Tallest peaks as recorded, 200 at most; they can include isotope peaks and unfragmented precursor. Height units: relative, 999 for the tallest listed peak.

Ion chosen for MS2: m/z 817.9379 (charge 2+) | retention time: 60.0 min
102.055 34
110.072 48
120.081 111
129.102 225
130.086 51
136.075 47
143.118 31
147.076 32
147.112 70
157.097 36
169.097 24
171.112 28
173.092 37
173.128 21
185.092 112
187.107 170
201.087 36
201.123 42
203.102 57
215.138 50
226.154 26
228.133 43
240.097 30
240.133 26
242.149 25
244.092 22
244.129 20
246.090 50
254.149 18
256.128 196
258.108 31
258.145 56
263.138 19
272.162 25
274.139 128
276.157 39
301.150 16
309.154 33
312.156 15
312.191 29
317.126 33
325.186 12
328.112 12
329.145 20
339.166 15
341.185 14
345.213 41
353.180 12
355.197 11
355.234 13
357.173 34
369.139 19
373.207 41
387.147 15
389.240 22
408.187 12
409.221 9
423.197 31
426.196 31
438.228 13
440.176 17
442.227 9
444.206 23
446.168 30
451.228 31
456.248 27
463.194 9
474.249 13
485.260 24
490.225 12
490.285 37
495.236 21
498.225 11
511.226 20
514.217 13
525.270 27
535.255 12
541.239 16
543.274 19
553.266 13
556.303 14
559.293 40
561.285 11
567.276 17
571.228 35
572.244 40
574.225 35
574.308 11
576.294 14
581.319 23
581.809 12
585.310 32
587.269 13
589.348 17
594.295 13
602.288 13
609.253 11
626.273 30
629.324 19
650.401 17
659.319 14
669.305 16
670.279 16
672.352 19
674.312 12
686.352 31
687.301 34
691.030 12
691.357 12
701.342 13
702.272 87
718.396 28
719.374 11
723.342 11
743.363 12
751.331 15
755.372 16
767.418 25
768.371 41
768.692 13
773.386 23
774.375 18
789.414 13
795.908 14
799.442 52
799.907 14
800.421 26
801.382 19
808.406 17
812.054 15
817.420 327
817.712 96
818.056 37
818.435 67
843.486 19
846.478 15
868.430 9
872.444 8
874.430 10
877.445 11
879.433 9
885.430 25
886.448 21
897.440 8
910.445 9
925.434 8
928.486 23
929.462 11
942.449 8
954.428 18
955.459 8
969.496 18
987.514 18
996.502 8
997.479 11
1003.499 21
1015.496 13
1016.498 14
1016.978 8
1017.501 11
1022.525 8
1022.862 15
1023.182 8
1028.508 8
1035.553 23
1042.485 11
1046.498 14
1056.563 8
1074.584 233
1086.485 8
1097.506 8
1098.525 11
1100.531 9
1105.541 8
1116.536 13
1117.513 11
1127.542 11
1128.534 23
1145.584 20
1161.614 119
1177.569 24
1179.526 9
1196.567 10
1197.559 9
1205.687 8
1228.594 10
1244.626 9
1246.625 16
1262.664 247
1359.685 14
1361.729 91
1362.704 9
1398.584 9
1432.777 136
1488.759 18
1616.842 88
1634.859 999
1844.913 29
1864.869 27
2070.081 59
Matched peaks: 147.11 y1 +K | 276.16 y2 +E | 389.24 y3 +L | 490.29 y4 +T | 589.35 y5 +V | 718.40 y6 +E | 1074.58 y9 +PMK | 1161.61 y10 +S | 581.32 y10(2+) | 1262.66 y11 +T | 1361.73 y12 +V | 1432.78 y13 +A | 767.42 y14(2+) +T | 203.10 b2 +TT | 274.14 b3 +A | 373.21 b4 +V | 474.25 b5 +T | 561.29 b6 +S | 1145.58 b11 | 1246.63 b12 +T | 1488.76 b14 +LE | 129.10 y1-18 | 130.09 y1-17 | 258.15 y2-18 | 1056.56 y9-18 | 185.09 b2-18 | 256.13 b3-18 | 355.20 b4-18 | 456.25 b5-18 | 543.27 b6-18 | 1028.51 b10-18 | 345.21 a4 | 1634.86 p | 254.15 internal-TAV-18 | 272.16 internal-TAV | 686.35 internal-PMKEVT | 102.06 imm(E)
Possible identities: {"TTAVTSPMKEVTLEK": 0.99}
Modified residues: none
Elemental formula: C70H123N17O25S
Precursor error: +1.0 ppm
Backbone bonds with an ion: 12 of 14
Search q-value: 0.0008
Source protein: Mitotic interactor and substrate of PLK1 (Misp, Q9D279)
Position in protein: 215-229
Taxon: Mus musculus

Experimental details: Sample from Mus musculus. There was no protease digestion in this experiment. Which instrument? Q Exactive.